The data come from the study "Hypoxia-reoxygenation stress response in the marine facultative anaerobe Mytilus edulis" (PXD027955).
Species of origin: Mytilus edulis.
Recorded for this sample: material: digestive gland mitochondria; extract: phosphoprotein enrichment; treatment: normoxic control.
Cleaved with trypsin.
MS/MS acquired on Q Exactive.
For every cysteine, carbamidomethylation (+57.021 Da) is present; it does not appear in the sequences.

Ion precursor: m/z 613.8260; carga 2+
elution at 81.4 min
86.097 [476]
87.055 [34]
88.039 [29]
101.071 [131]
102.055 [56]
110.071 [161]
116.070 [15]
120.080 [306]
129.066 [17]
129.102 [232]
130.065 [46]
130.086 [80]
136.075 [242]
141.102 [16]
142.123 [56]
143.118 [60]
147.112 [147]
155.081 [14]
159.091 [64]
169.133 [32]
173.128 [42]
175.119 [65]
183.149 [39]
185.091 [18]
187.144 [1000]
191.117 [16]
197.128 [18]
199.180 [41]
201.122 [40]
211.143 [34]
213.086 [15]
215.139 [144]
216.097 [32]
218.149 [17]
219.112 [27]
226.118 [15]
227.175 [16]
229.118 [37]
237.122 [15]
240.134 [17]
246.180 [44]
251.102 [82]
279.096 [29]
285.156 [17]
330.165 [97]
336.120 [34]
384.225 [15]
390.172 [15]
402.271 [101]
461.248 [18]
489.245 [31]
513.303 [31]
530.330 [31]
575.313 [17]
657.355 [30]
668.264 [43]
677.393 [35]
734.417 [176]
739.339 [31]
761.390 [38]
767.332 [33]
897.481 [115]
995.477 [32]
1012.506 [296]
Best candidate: TIDYGFQGVVK, confident
Chemical formula: C57H87N13O17
Monoisotopic mass: 1225.6343 Da
Precursor mass error: +2.6 ppm
Matched intensity: 76%
Cleavages seen: 8 of 10
Source protein: Large ribosomal subunit protein uL3m (MEDL_61899, A0A8S3V8X9)
Residues: 223-233
Measured neutral mass: 1225.637 Da
Order taken from the database: T1-I2, G8-V9
Labelled peaks:
86.097  immonium L/I
88.039  immonium D
101.071  immonium Q
120.080  immonium F
129.102  y1-H2O
130.086  y1-NH3
136.075  immonium Y
147.112  y1
187.144  a2
197.128  b2-H2O
201.122  ID-CO internal
215.139  b2
229.118  ID internal
246.180  y2
251.102  DY-CO internal
279.096  DY internal
285.156  QGV internal
330.165  b3
336.120  DYG internal
384.225  QGVV internal
402.271  y4
513.303  y5-NH3
530.330  y5
677.393  y6
734.417  y7
897.481  y8
995.477  y9-NH3
1012.506  y9